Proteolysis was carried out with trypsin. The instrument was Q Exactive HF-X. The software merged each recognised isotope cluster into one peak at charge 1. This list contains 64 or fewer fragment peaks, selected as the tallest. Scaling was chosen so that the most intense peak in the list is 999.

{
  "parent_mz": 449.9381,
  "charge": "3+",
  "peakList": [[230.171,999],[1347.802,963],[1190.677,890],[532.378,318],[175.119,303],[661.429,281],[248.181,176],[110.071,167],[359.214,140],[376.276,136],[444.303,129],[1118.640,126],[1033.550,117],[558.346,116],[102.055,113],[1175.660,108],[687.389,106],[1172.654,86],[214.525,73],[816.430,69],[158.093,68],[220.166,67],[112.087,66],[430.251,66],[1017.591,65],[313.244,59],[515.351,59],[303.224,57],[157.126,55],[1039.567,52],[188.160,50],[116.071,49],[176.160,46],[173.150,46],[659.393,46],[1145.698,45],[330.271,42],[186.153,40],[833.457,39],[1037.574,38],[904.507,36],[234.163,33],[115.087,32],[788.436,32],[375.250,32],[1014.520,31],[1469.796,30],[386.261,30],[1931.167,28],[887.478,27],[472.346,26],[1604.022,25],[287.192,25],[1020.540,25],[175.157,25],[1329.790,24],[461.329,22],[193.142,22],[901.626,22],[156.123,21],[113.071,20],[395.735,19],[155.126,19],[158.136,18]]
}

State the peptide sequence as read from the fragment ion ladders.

The precursor m/z of 449.9381 at charge 3+ translates to a neutral mass of 1346.792 Da.

y series from the C-terminal end, starting value H2O + H+ (19.018):
y1 175.119: +156.101 = R
y2 532.378: +357.259 = K(+229.16)
y ion 904.507: +372.129 = residues left unassigned
y ion 1017.591: +113.084 = L/I
What remains between the final y ion and the whole peptide (MH+)? 330.21 = T with the terminal +229.16

b series, reading in from the N-terminus, initial value a proton (1.007):
b2 444.303: +443.296 = perhaps L/I + T, after taking off the terminal +229.16 (order unknown)
b3 558.346: +114.043 = N
b4 687.389: +129.043 = E
b5 816.430: +129.041 = E
Mass difference, last b ion to MH+ minus H2O: 513.36 = perhaps K(+229.16) + R (order unknown)

Match: [TMT6plex]-TLNEEK[TMT6plex]R, calculated mass 1346.792 Da. The steps do not tell L from I, so the letters chosen there are not shown by the ladders.

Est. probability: 0.99
Peak annotations:
230.171 cleaved tag
1347.802 prec
532.378 y(2)
175.119 y(1)
444.303 b(2)
558.346 b(3)
102.055 immonium E
687.389 b(4)
816.430 b(5)
158.093 y(1)-NH3
112.087 immonium R-NH3
1017.591 y(6)
515.351 y(2)-NH3
303.224 a(1)
659.393 a(4)
904.507 y(5)
788.436 a(5)
887.478 y(5)-NH3
395.735 y(4) 2+